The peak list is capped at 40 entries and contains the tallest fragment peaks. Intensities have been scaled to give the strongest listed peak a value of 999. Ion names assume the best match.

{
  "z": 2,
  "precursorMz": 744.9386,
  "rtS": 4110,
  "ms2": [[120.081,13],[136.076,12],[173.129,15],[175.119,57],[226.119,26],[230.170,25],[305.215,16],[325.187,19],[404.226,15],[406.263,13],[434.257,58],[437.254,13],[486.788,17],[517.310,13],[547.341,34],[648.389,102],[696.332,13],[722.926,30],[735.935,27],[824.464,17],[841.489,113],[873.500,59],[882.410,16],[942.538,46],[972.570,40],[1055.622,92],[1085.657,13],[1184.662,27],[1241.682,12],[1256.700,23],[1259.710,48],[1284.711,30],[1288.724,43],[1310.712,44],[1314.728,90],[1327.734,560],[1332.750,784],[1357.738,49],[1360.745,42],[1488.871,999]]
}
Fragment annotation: [(175.12, "y_1 +R"), (404.23, "y_4 +SAA"), (517.31, "y_5 +I"), (841.49, "y_8 +PQV"), (942.54, "y_9 +T"), (1055.62, "y_10 +L"), (434.26, "b_1 +[+304.2071]-E"), (547.34, "b_2 +L"), (648.39, "b_3 +T"), (873.50, "b_5 +PQ"), (972.57, "b_6 +V"), (1085.66, "b_7 +I"), (824.46, "y_8-NH3"), (406.26, "a_1"), (735.94, "parent-H2O²⁺"), (1488.87, "parent"), (305.22, "intact tag")]
Peptide: [+304.2071]-ELTPQVISAAR
Estimated probability: 99%
Molecular formula: C59[13C]7H114N16[15N]2O20 | Calculated mass: 1487.8632 Da | Source protein: Vinculin (Vcl, P85972) | Residues: 670-680 | Neutral mass: 1487.863 Da

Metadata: Sampled organism(s): Rattus norvegicus. The proteins were cleaved with trypsin. For these measurements the instrument was Q Exactive HF.